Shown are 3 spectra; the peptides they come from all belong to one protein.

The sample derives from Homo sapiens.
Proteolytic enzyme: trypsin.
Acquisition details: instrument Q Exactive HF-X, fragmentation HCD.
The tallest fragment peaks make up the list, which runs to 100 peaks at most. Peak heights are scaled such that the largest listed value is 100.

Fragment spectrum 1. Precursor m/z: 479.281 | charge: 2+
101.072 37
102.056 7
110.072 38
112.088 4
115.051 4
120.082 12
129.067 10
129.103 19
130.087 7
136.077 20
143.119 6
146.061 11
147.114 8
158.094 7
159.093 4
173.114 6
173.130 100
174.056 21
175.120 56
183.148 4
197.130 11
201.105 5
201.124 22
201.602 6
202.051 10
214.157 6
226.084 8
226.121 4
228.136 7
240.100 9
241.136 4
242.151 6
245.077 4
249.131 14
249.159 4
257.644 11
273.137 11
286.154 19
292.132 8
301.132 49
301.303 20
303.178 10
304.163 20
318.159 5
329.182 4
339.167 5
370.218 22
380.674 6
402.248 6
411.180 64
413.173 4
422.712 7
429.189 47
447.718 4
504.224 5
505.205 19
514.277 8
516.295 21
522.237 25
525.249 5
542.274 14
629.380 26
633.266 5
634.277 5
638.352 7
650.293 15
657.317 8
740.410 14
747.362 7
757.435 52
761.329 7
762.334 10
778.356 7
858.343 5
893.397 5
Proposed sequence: TVQLNVQR [99%]
Fragment matches:
175.12 y1
303.18 y2
402.25 y3
516.30 y4
629.38 y5
757.44 y6
201.12 b2
329.18 b3
158.09 y1-NH3
286.15 y2-NH3
740.41 y6-NH3
638.35 b6-NH3
173.13 a2
101.07 imm. Q
112.09 imm. R-NH3

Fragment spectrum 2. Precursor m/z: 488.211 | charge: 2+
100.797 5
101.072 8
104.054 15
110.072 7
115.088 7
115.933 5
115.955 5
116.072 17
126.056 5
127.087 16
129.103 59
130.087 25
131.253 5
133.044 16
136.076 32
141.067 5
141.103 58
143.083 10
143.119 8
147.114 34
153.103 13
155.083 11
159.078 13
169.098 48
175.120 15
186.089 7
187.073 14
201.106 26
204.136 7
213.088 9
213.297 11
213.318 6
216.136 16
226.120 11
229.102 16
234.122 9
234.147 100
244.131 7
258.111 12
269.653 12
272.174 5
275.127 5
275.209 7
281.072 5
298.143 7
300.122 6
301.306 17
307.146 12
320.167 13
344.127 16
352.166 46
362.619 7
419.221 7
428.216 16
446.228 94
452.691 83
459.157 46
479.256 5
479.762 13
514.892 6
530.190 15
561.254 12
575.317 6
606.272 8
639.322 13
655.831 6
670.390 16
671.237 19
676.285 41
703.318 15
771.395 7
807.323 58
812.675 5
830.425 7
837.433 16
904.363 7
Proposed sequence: APMDDPDSK [99%]
Fragment matches:
147.11 y1
234.15 y2
446.23 y4
561.25 y5
676.29 y6
807.32 y7
904.36 y8
452.69 y8²⁺
169.10 b2
530.19 b5
129.10 y1-H2O
130.09 y1-NH3
216.14 y2-H2O
428.22 y4-H2O
141.10 a2
201.11 int PM-CO
213.09 int DP
229.10 int PM
300.12 int PDS
344.13 int PMD
459.16 int PMDD
671.24 int PMDDPD
104.05 imm. M

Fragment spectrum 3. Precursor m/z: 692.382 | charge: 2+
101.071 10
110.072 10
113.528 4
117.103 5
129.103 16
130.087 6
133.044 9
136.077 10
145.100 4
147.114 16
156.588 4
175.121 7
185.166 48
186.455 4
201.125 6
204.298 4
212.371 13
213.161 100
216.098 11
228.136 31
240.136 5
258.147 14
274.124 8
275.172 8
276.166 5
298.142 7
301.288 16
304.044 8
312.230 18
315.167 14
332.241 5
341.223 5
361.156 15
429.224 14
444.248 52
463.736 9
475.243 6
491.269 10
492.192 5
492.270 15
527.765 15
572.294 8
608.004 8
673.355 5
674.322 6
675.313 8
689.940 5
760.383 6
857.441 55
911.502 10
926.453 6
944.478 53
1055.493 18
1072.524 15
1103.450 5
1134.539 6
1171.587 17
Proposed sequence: VLVQSPSTQPAEK [99%]
Fragment matches:
147.11 y1
444.25 y4
673.36 y6
760.38 y7
857.44 y8
429.22 y8²⁺
944.48 y9
1072.52 y10
1171.59 y11
213.16 b2
312.23 b3
129.10 y1-H2O
130.09 y1-NH3
258.15 y2-H2O
926.45 y9-H2O
463.74 y9-H2O²⁺
1055.49 y10-NH3
527.77 y10-H2O²⁺
185.17 a2
216.10 int QS
228.14 int VQ
298.14 int PAE
315.17 int VQS
341.22 int LVQ
101.07 imm. Q

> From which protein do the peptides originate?
Matrix-remodeling-associated protein 5 (MXRA5, Q9NR99).